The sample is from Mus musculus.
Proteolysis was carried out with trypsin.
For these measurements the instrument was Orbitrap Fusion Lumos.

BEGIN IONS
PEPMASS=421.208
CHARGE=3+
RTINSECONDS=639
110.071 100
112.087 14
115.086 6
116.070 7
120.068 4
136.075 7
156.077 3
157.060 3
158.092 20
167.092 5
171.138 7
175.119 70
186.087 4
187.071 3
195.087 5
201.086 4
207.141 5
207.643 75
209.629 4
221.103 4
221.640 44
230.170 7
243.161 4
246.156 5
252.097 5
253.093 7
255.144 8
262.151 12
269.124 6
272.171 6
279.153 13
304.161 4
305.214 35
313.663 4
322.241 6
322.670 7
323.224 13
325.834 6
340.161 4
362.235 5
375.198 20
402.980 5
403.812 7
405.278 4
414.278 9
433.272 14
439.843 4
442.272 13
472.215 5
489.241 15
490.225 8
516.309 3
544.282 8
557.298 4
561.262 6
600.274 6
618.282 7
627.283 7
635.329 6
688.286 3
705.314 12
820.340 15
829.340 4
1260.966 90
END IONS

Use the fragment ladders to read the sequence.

The precursor at m/z 421.208 with charge 3+ has a neutral mass of 1260.602 Da.

y ions, from the C-terminus, starting at water plus a proton (19.018):
y1 175.119: +156.101 = R
y2 304.161: +129.042 = E
y3 375.198: +71.037 = A
y4 489.241: +114.043 = N
y5 618.282: +129.041 = E
y6 705.314: +87.032 = S
y7 820.340: +115.026 = D
Taking the last y ion from MH+ leaves 441.27 = H with the terminal +304.21

We read the b series from the N-terminus, starting from a proton (1.007):
b1 442.272: +441.265 = H with the terminal +304.21
b2 557.298: +115.026 = D

[TMTpro]-HDSENAER is the matched peptide, and its calculated mass is 1260.602 Da.

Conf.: very high
Fragment ions:
immonium H: 110.071
y1+: 175.119
b1++: 221.640
intact tag: 305.214
y3+: 375.198
y1-NH3+: 158.092
y7+: 820.340
y4+: 489.241
immonium R-NH3: 112.087
b1+: 442.272
b2++: 279.153
y6+: 705.314
a1+: 414.278
b3++: 322.670
y5+: 618.282
y5-H2O+: 600.274
y4-NH3+: 472.215
y2+: 304.161
int. NA: 186.087
b3-H2O++: 313.663
int. AE: 201.086
b2+: 557.298
y6-NH3+: 688.286